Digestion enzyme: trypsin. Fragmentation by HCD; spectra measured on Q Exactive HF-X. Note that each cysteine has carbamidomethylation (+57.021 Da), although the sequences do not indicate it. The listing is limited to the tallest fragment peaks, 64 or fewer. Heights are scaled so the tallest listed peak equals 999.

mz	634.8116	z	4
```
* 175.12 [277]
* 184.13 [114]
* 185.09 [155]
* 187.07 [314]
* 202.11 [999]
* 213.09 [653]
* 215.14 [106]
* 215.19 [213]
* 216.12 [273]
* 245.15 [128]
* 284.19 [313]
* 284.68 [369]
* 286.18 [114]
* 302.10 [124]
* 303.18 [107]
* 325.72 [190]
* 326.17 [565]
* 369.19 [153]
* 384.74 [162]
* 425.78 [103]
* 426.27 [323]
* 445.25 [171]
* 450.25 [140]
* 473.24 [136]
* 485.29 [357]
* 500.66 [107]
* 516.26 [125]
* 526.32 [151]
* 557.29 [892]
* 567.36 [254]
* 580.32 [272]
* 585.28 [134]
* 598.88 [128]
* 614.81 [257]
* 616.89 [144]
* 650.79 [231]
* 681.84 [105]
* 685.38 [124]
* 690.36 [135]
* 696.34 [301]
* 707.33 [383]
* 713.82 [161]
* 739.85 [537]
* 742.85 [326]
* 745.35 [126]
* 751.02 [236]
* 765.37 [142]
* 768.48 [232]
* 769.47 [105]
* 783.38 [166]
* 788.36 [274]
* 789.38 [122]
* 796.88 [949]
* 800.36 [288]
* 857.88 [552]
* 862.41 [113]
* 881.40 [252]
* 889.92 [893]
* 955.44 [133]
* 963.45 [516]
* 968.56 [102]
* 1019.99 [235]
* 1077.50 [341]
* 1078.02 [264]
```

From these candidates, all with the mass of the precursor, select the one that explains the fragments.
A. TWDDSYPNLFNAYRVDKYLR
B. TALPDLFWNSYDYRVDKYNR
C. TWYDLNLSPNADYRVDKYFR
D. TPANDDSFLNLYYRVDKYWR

It's B: TALPDLFWNSYDYRVDKYNR. Matched b and y ions stand at 1 for A, 13 for B, 1 for C and 1 for D.

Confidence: secure
Matched peaks: 175.12 -> y1, 286.18 -> b3, 326.17 -> int. LPD, 473.24 -> int. PDLF, 557.29 -> y8²⁺, 580.32 -> y4, 614.81 -> y9²⁺, 696.34 -> y10²⁺, 739.85 -> y11²⁺, 751.02 -> y17³⁺, 788.36 -> y12-NH3²⁺, 796.88 -> y12²⁺, 881.40 -> y13-NH3²⁺, 889.92 -> y13²⁺, 963.45 -> y14²⁺, 1019.99 -> y15²⁺, 1077.50 -> y16²⁺